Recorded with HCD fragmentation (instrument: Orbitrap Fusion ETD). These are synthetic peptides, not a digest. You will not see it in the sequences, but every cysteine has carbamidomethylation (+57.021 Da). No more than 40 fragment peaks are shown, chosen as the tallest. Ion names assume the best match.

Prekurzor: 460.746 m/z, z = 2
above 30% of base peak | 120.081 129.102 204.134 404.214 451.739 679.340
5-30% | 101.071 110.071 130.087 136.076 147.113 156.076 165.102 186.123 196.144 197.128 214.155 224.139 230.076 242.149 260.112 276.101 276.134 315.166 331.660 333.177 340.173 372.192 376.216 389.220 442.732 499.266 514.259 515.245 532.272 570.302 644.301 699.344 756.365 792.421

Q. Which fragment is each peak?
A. y1 +K 147.113 | y2 +G 204.134 | y3 +E 333.177 | y4 +A 404.214 | y5 +Q 532.272 | y6 +F 679.340 | y6²⁺ 340.173 | y7 +L 792.421 | b2 +QL 242.149 | b3 +F 389.220 | y1-H2O 129.102 | y1-NH3 130.087 | y2-H2O 186.123 | y3-H2O 315.166 | y5-H2O 514.259 | y5-NH3 515.245 | y6-NH3²⁺ 331.660 | b2-H2O 224.139 | b3-NH3 372.192 | b4-H2O 499.266 | b5-H2O 570.302 | b6-H2O 699.344 | b7-H2O 756.365 | a1 101.071 | a2 214.155 | prec-H2O²⁺ 451.739 | internal-FQ 276.134 | immonium F 120.081

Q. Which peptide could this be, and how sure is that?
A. QLFQAEGK [0.99]

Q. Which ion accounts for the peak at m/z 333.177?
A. At m/z 333.177 the ion is y3, which denotes the last 3 residues (EGK), charge 1+.

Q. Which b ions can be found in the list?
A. b2 and b3.